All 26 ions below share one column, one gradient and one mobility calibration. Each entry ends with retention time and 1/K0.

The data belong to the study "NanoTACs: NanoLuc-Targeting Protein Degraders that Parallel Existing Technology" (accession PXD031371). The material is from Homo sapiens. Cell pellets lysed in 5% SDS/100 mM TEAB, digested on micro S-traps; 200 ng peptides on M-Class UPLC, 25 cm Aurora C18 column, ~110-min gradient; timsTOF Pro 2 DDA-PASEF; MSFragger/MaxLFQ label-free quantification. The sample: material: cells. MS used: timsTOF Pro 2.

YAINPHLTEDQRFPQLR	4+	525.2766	74.6	0.826
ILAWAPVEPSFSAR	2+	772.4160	93.9	1.013
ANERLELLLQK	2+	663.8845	64.5	0.961
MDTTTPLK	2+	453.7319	40.9	0.793
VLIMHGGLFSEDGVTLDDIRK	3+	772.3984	92.2	1.022
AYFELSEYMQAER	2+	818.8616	91.6	1.025
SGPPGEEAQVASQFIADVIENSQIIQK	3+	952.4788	116.0	1.072
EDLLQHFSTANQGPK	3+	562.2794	66.5	0.791
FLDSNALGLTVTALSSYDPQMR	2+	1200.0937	109.8	1.265
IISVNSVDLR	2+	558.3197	69.1	0.869
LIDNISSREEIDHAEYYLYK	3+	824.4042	84.5	0.999
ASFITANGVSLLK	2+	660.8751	88.0	0.960
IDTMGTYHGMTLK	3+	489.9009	59.9	0.802
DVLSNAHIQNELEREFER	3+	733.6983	87.0	0.918
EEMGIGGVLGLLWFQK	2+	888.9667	115.7	1.080
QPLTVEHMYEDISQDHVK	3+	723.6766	77.4	0.926
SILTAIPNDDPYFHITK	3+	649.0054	94.1	0.858
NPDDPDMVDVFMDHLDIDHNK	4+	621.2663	100.5	0.842
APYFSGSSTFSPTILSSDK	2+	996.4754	91.6	1.126
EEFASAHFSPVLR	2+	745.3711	70.4	0.987
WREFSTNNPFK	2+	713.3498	66.8	0.948
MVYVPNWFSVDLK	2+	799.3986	106.4	1.011
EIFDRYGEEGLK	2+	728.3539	61.9	0.973
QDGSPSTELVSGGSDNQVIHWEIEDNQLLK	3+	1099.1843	97.7	1.056
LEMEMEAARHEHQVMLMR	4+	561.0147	68.0	0.857
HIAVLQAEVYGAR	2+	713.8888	62.3	0.997